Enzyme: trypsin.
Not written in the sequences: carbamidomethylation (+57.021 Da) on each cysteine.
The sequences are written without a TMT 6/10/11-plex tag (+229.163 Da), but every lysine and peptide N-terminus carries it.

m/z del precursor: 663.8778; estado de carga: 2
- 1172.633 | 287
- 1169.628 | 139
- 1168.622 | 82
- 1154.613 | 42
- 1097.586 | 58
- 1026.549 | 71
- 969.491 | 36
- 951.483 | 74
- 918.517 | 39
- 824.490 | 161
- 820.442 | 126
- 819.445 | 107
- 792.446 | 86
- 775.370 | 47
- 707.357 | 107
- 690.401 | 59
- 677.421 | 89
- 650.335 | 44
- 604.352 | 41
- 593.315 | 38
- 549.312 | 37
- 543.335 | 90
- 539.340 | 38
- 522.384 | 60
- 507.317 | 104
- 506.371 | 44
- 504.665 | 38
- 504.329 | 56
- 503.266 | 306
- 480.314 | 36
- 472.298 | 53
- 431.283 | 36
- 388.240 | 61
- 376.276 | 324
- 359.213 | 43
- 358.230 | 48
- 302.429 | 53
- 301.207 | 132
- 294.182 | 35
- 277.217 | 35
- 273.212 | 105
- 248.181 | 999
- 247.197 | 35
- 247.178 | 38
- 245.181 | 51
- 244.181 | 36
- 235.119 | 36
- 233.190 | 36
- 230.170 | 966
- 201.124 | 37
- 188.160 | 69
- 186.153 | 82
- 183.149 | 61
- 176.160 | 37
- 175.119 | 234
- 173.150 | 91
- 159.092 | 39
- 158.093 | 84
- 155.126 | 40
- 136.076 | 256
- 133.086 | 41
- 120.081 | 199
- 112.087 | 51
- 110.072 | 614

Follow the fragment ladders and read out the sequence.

Precursor neutral mass is 1325.741 Da (m/z 663.8778, charge state 2+).

y ions read from the C-terminal end; the starting point is water plus a proton (19.018):
y1 376.276: +357.258 = K(+229.16)
y2 507.317: +131.041 = M
y4 677.421: +170.104 = possibly A + V, or G + L/I
y5 824.490: +147.069 = F
y7 1026.549: +202.059 = possibly A + M, or D + S
From the last y ion to the whole peptide (MH+): 300.20 = A with the terminal +229.16

b ladder (N-terminus first), start = proton (1.007):
b1 301.207: +300.200 = A with the terminal +229.16
b2 388.240: +87.033 = S
b3 503.266: +115.026 = D
b4 650.335: +147.069 = F
b5 707.357: +57.022 = G
b6 820.442: +113.085 = L/I
b7 951.483: +131.041 = M
End of the b ladder to MH+ - H2O: 357.25 = K(+229.16)

The assignment is ASDFGLMK, and calculation gives its mass as 1325.742 Da. The steps do not tell L from I, so the letters chosen there are not shown by the ladders.

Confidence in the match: 0.99
Fragment annotation: 120.081 is F immonium; 230.170 is cleaved tag; 273.212 is a1+; 301.207 is b1+; 376.276 is y1+; 388.240 is b2+; 503.266 is b3+; 507.317 is y2+; 650.335 is b4+; 677.421 is y4+; 707.357 is b5+; 792.446 is a6+; 820.442 is b6+; 824.490 is y5+; 951.483 is b7+; 1026.549 is y7+